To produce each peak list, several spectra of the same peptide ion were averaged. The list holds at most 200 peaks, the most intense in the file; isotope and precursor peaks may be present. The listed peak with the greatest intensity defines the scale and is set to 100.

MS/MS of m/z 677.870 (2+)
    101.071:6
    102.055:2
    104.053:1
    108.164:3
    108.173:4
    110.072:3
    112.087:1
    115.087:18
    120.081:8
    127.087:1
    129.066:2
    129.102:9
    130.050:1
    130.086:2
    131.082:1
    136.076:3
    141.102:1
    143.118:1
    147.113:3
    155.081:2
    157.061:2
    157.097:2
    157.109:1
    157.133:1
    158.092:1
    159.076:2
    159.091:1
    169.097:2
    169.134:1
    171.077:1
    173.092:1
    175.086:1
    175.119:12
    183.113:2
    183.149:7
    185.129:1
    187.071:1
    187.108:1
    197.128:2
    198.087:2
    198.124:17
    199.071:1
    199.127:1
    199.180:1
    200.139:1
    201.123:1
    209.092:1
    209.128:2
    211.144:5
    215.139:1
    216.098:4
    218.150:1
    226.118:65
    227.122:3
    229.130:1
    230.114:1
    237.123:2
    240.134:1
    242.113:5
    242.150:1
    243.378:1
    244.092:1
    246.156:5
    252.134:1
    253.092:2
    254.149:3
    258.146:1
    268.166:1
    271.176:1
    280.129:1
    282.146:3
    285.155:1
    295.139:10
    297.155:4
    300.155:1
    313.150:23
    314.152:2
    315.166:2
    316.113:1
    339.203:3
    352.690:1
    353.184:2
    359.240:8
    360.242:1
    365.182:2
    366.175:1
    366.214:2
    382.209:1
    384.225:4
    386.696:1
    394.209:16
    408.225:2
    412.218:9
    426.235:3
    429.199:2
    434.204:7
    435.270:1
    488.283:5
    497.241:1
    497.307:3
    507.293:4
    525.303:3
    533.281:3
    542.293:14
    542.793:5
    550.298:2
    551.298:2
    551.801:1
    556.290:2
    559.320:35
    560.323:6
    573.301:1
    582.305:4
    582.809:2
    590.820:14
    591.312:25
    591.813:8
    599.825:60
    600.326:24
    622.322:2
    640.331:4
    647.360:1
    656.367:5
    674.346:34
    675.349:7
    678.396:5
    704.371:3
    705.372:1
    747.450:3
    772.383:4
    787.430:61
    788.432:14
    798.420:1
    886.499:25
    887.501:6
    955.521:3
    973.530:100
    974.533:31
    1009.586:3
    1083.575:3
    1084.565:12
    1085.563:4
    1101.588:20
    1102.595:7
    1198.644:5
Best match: (carb)-LPQSVLDAEIAR [99%]
Formula: C58H99N17O20; Share of listed intensity explained: 79%; Bonds covered: 11 of 11; Species: Escherichia coli; Order not fixed by the main ion series: none
Fragment matches: y9 = 973.53, internal PQ = 226.12, y7 = 787.43, y11²⁺ = 599.83, y5 = 559.32, y6 = 674.35, y9 iso1 = 974.53, y11-NH3²⁺ = 591.31, y8 = 886.50, y11²⁺ iso1 = 600.33, internal PQS = 313.15, y10 = 1101.59, internal PQ-CO = 198.12, y5-NH3 = 542.29, y7 iso1 = 788.43, y11-H2O²⁺ = 590.82, y10-NH3 = 1084.57, y1 = 175.12, internal PQS-H2O = 295.14, internal PQSV = 412.22, a1 = 129.10, y3 = 359.24, y11-NH3²⁺ iso1 = 591.81, y10 iso1 = 1102.60, y6 iso1 = 675.35, y8 iso1 = 887.50, imm. Q = 101.07, y5 iso1 = 560.32, y4 = 488.28, y2 = 246.16, y11 = 1198.64, internal QS = 216.10, internal PQSVLD = 640.33, internal QSV-H2O = 297.16, y10-NH3 iso1 = 1085.56, y10-H2O = 1083.58, internal PQSVL = 525.30, internal PQ iso1 = 227.12, y9-H2O = 955.52, b2 = 254.15, y10²⁺ = 551.30, b3-NH3 = 365.18, b1 = 157.10, imm. E = 102.06, internal DA-CO = 159.08, internal PQS iso1 = 314.15, internal QSV = 315.17, internal LDAE = 429.20, b5-H2O = 550.30, internal QS-H2O = 198.09, internal SV-H2O = 169.10, internal IA = 185.13, y2-NH3 = 229.13, y1-NH3 = 158.09, b3 = 382.21, internal SV = 187.11, y10²⁺ iso1 = 551.80, internal IA-CO = 157.13, internal DAE = 316.11, internal DA = 187.07, internal LDA = 300.16, internal PQ-CO iso1 = 199.13, imm. R-NH3 = 112.09, y3 iso1 = 360.24, y1-H2O = 157.11

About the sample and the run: The sample material stems from Escherichia coli. Acquired with HCD fragmentation.